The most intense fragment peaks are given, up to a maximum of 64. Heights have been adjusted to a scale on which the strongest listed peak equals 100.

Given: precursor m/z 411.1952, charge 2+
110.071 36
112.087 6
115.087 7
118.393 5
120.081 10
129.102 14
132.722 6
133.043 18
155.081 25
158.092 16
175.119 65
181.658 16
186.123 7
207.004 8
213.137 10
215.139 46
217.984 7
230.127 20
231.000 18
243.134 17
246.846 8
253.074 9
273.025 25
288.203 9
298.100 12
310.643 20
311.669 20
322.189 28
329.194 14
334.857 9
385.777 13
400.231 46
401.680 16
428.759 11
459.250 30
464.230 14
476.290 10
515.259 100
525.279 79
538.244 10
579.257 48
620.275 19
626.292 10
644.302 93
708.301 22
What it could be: {"IEDAAM(ox)R": "very high"}
Precursor error: +1.1 ppm; Share of listed intensity explained: 47%; Cleavages seen: 4 of 6; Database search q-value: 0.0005; From protein: Chromosome partition protein Smc (smc, P9WGF3); Protein positions: 420-426; Taxon: Mycobacterium tuberculosis
Identified fragments: 175.119: y1 | 464.230: y4 | 579.257: y5 | 708.301: y6 | 243.134: b2 | 158.092: y1-NH3 | 329.194: y3-CH4SO | 400.231: y4-CH4SO | 515.259: y5-CH4SO | 644.302: y6-CH4SO | 215.139: a2 | 112.087: R-NH3 immonium

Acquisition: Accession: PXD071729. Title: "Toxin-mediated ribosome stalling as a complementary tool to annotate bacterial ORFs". In terms of species, the sample is from Mycobacterium tuberculosis H37Rv. Proteins were cut into peptides with trypsin. Recorded on Orbitrap Eclipse.